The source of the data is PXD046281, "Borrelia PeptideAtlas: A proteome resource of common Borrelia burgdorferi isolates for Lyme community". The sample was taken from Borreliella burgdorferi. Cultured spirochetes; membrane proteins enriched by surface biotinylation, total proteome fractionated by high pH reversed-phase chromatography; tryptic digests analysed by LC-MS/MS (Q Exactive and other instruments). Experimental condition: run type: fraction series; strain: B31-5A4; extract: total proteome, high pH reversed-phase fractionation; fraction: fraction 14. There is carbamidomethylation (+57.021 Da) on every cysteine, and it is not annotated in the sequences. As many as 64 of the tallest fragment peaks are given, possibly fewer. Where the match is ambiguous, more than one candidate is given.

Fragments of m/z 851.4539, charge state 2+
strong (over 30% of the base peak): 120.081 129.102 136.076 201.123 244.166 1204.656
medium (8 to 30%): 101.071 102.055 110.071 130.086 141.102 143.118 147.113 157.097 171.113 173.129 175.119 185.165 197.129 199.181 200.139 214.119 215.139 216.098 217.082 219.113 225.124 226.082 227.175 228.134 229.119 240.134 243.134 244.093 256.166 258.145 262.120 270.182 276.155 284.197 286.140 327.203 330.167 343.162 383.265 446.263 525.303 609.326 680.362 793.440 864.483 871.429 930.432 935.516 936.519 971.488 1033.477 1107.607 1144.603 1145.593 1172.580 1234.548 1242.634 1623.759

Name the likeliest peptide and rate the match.
[+42.0106]-IVNEPTAAALAYGIEK, high, 99%

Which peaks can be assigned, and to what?
y1 at 147.113; y2 at 276.155; y4 at 446.263; y5 at 609.326; y6 at 680.362; y7 at 793.440; y8 at 864.483; y9 at 935.516; y11 at 1107.607; y12 at 1204.656; y1-H2O at 129.102; y1-NH3 at 130.086; y2-H2O at 258.145; a2 at 227.175; internal AAA at 214.119; internal AAL at 256.166; internal AAAL at 327.203; internal VNE at 343.162; internal PTAAAL at 525.303; E immonium at 102.055; Y immonium at 136.076

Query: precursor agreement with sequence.
The deviation from the calculated m/z of 851.4565 is -3.1 ppm.

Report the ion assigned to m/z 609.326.
The peak at m/z 609.326 is assigned to y5, which represents the last 5 residues (YGIEK), charge 1+.

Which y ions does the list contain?
y1, y2, y4, y5, y6, y7, y8, y9, y11 and y12.